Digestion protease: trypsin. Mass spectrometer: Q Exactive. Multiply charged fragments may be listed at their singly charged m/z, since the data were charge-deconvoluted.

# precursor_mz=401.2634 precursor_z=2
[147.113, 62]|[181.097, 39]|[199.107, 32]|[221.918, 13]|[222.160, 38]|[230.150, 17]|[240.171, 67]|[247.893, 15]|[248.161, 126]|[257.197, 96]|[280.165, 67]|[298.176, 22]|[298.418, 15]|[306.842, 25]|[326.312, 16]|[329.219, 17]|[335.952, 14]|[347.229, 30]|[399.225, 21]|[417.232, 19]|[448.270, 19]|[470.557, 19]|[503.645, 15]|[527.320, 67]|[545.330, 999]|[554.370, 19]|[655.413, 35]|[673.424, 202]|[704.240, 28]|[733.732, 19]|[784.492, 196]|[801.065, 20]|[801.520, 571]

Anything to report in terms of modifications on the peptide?
No modification to report.

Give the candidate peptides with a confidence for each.
KKPTVTK (confidence 99%)

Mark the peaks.
545.33,y5
801.52,parent
673.42,y6
248.16,y2
257.20,b2
240.17,b2-NH3
280.17,internal PTV-H2O
527.32,y5-H2O
147.11,y1
181.10,internal PT-H2O
655.41,b6
199.11,internal PT
347.23,y3
298.18,internal PTV
399.23,internal PTVT
554.37,b5
230.15,y2-H2O
329.22,y3-H2O